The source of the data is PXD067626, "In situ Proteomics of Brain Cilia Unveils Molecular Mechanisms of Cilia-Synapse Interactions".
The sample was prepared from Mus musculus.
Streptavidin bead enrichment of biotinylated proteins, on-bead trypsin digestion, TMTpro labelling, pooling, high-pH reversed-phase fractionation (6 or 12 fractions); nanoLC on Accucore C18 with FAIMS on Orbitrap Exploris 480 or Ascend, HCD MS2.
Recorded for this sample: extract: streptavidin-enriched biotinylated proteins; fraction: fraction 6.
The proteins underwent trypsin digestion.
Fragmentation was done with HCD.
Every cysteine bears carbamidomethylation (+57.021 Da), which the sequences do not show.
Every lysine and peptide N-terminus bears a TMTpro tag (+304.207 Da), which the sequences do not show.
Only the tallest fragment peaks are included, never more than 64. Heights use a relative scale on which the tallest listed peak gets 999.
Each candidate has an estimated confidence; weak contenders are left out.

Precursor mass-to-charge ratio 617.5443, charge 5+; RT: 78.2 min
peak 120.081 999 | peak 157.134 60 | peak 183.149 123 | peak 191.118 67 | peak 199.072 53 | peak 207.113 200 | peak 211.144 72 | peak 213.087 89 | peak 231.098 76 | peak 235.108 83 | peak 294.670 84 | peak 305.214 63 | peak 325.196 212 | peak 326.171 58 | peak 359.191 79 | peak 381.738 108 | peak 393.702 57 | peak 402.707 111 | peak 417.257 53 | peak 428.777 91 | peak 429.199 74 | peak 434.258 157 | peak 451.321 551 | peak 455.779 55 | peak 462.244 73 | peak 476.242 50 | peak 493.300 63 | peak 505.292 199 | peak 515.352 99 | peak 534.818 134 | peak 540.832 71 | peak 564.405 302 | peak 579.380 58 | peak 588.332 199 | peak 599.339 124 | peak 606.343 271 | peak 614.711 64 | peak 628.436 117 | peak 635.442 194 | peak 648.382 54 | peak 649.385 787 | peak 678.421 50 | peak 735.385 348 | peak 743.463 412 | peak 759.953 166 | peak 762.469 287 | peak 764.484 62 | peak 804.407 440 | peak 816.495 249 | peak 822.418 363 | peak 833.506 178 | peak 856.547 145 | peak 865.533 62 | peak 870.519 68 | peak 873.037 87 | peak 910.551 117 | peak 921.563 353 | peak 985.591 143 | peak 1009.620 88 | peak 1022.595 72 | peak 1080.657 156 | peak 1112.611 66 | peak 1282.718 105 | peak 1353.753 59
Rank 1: EATESFASDPILYRPVAVALDT(-h2o)K
How sure: 60%
Runners-up: EATESFASDPILYRPVAVALD(-h2o)TK (30%)
These differ only in where the modification sits.
Protein: Pyruvate kinase PKM (Pkm, P52480)
Protein positions: 93-115
Protein's organism: Mus musculus
Measured neutral mass: 3082.685 Da
Ion assignments, assuming the first: 451.321 -> y1 | 649.385 -> y3 | 325.196 -> y3²⁺ | 762.469 -> y4 | 381.738 -> y4²⁺ | 833.506 -> y5 | 417.257 -> y5²⁺ | 678.421 -> y10²⁺ | 759.953 -> y11²⁺ | 816.495 -> y12²⁺ | 873.037 -> y13²⁺ | 921.563 -> y14²⁺ | 614.711 -> y14³⁺ | 1022.595 -> y16²⁺ | 434.258 -> b1 | 505.292 -> b2 | 606.343 -> b3 | 735.385 -> b4 | 822.418 -> b5 | 493.300 -> y7-H2O²⁺ | 588.332 -> b3-H2O | 804.407 -> b5-H2O | 183.149 -> internal PI-CO | 199.072 -> internal DT(-h2o) | 207.113 -> internal SF-CO | 211.144 -> internal PI | 213.087 -> internal DP | 231.098 -> internal TE | 235.108 -> internal SF | 326.171 -> internal DPI | 120.081 -> immonium F | 305.214 -> whole tag